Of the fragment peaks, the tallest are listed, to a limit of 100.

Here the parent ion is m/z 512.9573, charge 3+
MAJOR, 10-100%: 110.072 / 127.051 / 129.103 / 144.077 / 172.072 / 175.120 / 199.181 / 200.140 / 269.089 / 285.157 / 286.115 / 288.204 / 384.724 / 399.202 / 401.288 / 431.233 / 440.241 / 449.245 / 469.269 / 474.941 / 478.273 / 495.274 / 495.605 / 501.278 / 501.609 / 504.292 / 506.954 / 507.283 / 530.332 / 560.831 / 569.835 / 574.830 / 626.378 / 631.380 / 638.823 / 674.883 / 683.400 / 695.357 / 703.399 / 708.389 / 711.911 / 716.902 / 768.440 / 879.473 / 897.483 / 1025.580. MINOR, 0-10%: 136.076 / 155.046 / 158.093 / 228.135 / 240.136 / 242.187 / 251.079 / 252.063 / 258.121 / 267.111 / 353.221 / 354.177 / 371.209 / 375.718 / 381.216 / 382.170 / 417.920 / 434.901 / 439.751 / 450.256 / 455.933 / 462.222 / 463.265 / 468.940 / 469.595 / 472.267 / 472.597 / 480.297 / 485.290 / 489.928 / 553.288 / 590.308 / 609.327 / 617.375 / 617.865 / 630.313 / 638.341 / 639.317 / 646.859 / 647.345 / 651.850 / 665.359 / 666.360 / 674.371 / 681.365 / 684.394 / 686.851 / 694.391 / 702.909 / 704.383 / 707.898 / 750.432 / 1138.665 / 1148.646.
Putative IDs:
#1 NGNIIKEHTEILR: 99%
Molecular formula: C66H113N21O21; Monoisotopic mass: 1535.8420 Da; Precursor mass error: +5.3 ppm; Intensity explained: 66%; From protein: S-layer protein (TIGR01564 family) (MMP0569, Q6LZQ5); Organism: Methanococcus maripaludis; Observed mass: 1535.850 Da
Identified fragments:
110.072 → Imm-H
144.077 → a2
155.046 → b2-NH3
158.093 → y1-NH3
172.072 → b2
175.120 → y1
200.140 → int NI-CO
228.135 → int NI
242.187 → int IK
258.121 → a3
267.111 → int EH
269.089 → b3-NH3
285.157 → int GNI
286.115 → b3
288.204 → y2
375.718 → y6-H2O++
382.170 → b4-NH3
384.724 → y6++
399.202 → b4
401.288 → y3
417.920 → y10+++
440.241 → y7-H2O++
449.245 → y7++
455.933 → y11+++
474.941 → y12+++
504.292 → y8-H2O++
506.954 → parent-H2O+++
507.283 → parent-NH3+++
530.332 → y4
560.831 → y9-H2O++
569.835 → y9++
617.375 → y10-H2O++
617.865 → y10-NH3++
626.378 → y10++
631.380 → y5
674.883 → y11-NH3++
683.400 → y11++
702.909 → y12-H2O++
703.399 → y12-NH3++
711.911 → y12++
750.432 → y6-H2O
768.440 → y6
879.473 → y7-H2O
897.483 → y7
1025.580 → y8
1138.665 → y9

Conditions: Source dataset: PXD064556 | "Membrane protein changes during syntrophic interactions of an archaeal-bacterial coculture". The study covers Nitratidesulfovibrio vulgaris str. Hildenborough and Methanococcus maripaludis S2. The sample: material: whole cells; medium: CCMA medium, anaerobic, 37 °C; time: stationary phase. Peptides were produced with trypsin as the protease. MS/MS on Orbitrap Exploris 480, fragmentation by HCD.